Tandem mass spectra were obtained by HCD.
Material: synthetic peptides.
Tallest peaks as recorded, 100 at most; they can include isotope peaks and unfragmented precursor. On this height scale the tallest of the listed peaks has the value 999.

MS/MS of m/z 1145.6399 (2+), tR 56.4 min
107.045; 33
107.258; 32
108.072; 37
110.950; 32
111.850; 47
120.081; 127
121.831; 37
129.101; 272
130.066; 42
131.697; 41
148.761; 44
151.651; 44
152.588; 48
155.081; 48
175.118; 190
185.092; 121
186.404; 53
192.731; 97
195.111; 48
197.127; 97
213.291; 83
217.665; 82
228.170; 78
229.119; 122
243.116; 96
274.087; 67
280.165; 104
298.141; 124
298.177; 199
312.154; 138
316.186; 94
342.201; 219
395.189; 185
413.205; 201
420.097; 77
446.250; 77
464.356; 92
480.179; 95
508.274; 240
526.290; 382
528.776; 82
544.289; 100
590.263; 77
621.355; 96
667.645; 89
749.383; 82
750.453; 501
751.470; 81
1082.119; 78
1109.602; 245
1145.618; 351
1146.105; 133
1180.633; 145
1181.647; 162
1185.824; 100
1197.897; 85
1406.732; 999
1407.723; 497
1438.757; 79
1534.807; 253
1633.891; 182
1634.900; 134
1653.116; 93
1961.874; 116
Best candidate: IDLTTIVKPEAPFDLSVIYR
Est. probability: 99%
Not ruled out: none close
Calculated monoisotopic mass: 2289.2620 Da; Stretches of unproven order: I1-D2, P9-E10, P12-D14, L15-Y19
What each peak is:
ion	m/z
y1	175.118
y6	750.453
y9	1109.602
y10	1180.633
y12	1406.732
y13	1534.807
y14	1633.891
b2	229.119
b3	342.201
b5	544.289
b5-18	526.290
internal-VK	228.170
internal-PEA	298.141
internal-LTT-18	298.177
internal-LTT	316.186
internal-PEAP	395.189
imm(F)	120.081
y12 isotope	1407.723
y14 isotope	1634.900